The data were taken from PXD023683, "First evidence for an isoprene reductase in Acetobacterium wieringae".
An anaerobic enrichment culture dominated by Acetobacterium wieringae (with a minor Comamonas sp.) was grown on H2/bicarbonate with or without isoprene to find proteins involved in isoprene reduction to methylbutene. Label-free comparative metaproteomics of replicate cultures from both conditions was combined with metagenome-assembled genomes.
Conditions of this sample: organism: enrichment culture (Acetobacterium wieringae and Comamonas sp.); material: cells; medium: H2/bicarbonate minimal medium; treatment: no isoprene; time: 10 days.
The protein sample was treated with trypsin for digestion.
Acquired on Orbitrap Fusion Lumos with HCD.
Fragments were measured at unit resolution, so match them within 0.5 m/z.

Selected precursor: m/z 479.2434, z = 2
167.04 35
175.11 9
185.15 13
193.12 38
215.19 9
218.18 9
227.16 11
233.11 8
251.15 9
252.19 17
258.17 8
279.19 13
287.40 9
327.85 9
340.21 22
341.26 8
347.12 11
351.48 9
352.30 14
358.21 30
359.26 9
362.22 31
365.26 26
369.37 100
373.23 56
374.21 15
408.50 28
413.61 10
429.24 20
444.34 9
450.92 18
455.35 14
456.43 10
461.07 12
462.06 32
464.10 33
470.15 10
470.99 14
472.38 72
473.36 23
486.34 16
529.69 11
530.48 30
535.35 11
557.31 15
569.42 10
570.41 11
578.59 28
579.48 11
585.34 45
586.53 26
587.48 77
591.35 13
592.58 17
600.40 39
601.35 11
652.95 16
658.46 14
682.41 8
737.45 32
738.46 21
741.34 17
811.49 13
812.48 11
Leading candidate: GYHNLPEK
Assignment confidence: very high, 99%
Modifications: none
Chemical formula: C43H64N12O13
Calculated monoisotopic mass: 956.4716 Da
Precursor error: +0.7 ppm
Matched intensity: 42%
Bonds covered: 7 of 7
Observed mass: 956.472 Da
Ion assignments: 193.12 (a2+); 258.17 (y2-H2O+); 340.21 (b3-H2O+); 358.21 (b3+); 359.26 (b3+ 13C); 369.37 (y6++); 373.23 (y3+); 374.21 (y3+ 13C); 450.92 (y7++); 472.38 (b4+); 473.36 (b4+ 13C); 486.34 (y4+); 585.34 (b5+); 600.40 (y5+); 601.35 (y5+ 13C); 682.41 (b6+); 737.45 (y6+); 811.49 (b7+)